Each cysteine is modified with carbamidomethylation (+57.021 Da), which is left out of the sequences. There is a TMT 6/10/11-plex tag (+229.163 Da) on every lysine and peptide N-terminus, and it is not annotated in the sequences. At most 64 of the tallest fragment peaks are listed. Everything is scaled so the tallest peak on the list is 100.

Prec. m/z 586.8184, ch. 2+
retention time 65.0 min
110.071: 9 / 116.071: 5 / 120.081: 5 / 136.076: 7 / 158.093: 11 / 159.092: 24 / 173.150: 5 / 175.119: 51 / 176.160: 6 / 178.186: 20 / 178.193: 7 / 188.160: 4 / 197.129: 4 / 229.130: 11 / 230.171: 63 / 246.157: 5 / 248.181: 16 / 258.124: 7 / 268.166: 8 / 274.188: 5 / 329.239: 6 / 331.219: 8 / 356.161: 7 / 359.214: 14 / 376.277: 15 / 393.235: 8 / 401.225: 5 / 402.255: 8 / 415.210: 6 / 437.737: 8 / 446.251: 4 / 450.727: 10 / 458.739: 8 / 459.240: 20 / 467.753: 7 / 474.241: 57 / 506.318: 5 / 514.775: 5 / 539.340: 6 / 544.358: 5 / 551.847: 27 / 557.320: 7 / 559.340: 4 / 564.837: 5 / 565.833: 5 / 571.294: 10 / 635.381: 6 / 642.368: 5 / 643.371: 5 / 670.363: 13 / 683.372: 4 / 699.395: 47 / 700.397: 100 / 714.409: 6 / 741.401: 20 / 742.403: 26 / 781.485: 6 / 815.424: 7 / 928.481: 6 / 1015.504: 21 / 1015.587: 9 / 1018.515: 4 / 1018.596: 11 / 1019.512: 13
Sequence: EDPVAWAR
Probability: 0.99
Modifications: only the fixed ones | Molecular formula: C50[13C]4H82N13[15N]O15 | Calculated mass: 1171.6189 Da | Intensity explained: 42% | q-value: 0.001 | Measured neutral mass: 1171.622 Da
Assigned peaks:
110.071: 9 unknown / 116.071: 5 unknown / 120.081: 5 unknown / 136.076: 7 unknown / 158.093: 11 y1-NH3 / 159.092: 24 imm. W / 173.150: 5 unknown / 175.119: 51 y1 / 176.160: 6 unknown / 178.186: 20 unknown / 178.193: 7 unknown / 188.160: 4 unknown / 197.129: 4 unknown / 229.130: 11 y2-NH3 / 230.171: 63 intact tag / 246.157: 5 y2 / 248.181: 16 unknown / 258.124: 7 unknown / 268.166: 8 PVA internal / 274.188: 5 unknown / 329.239: 6 unknown / 331.219: 8 a1 / 356.161: 7 unknown / 359.214: 14 b1 / 376.277: 15 unknown / 393.235: 8 unknown / 401.225: 5 unknown / 402.255: 8 unknown / 415.210: 6 y3-NH3 / 437.737: 8 unknown / 446.251: 4 a2 / 450.727: 10 unknown / 458.739: 8 unknown / 459.240: 20 unknown / 467.753: 7 unknown / 474.241: 57 b2 / 506.318: 5 unknown / 514.775: 5 unknown / 539.340: 6 unknown / 544.358: 5 unknown / 551.847: 27 unknown / 557.320: 7 unknown / 559.340: 4 unknown / 564.837: 5 unknown / 565.833: 5 unknown / 571.294: 10 b3 / 635.381: 6 unknown / 642.368: 5 a4 / 643.371: 5 unknown / 670.363: 13 b4 / 683.372: 4 unknown / 699.395: 47 y6 / 700.397: 100 unknown / 714.409: 6 unknown / 741.401: 20 b5 / 742.403: 26 unknown / 781.485: 6 unknown / 815.424: 7 unknown / 928.481: 6 unknown / 1015.504: 21 unknown / 1015.587: 9 unknown / 1018.515: 4 unknown / 1018.596: 11 unknown / 1019.512: 13 unknown

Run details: Organism(s): Homo sapiens. Proteins were subjected to digestion with trypsin. Instrument: Q Exactive; fragmentation: HCD.